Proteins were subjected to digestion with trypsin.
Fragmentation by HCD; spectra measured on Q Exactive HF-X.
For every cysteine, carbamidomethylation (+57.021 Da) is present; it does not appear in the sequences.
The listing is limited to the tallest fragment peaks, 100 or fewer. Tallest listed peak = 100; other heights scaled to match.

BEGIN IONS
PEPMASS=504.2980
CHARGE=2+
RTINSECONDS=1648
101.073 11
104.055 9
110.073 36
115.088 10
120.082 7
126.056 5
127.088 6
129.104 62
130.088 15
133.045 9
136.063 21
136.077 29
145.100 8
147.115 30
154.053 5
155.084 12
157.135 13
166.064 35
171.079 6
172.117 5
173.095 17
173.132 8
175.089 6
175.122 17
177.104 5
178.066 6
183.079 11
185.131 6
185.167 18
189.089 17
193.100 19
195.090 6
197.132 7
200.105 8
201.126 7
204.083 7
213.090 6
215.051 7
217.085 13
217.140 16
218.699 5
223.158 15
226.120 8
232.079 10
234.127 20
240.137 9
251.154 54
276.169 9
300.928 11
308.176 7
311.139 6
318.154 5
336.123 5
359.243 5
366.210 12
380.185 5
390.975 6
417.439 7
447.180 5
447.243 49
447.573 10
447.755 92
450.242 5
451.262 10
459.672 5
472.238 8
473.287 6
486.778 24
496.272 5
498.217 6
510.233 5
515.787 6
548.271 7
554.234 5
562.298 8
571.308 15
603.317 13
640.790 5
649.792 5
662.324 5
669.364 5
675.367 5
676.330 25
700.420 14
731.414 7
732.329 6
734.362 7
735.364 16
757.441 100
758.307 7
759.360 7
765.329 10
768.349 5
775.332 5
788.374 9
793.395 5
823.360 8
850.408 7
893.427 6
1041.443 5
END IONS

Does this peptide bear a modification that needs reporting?
None to report.

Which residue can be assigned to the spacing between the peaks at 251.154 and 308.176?
Gap 57.022: glycine (G), residue mass 57.021.

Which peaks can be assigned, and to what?
175.122: y(1)+
473.287: y(4)+
700.420: y(7)+
757.441: y(8)+
447.755: y(9)++
251.154: b(2)+
308.176: b(3)+
223.158: a(2)+
110.073: imm. H

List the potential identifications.
IHGGAVLANR
Probability correct: 98%